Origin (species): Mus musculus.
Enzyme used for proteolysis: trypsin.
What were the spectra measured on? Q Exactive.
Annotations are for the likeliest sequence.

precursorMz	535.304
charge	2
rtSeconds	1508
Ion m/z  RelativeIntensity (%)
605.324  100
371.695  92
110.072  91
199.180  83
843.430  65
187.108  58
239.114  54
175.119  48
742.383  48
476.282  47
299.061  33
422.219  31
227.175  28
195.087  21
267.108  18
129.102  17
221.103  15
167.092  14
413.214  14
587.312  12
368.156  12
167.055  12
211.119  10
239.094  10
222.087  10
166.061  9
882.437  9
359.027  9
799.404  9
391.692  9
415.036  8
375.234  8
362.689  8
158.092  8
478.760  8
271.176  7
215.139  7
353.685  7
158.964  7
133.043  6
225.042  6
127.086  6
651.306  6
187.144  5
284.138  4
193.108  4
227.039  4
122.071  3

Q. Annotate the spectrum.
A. y1 (175.12), y3 (375.23), y4 (476.28), y5 (605.32), y6 (742.38), y6²⁺ (371.70), y7 (843.43), y7²⁺ (422.22), y8²⁺ (478.76), b2 (227.18), y1-NH3 (158.09), y2-NH3 (271.18), y5-H2O (587.31), y6-H2O²⁺ (362.69), y7-H2O²⁺ (413.21), a2 (199.18), int. LT-CO (187.14), int. TH-CO (211.12), int. LT (215.14), int. TH-H2O (221.10), int. TH (239.11), int. HE (267.11), int. THE (368.16), immonium H (110.07)

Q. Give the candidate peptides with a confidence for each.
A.
1. LLTHETSIR (99%)

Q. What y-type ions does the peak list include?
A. y1, y3, y4, y5, y6, y7 and y8.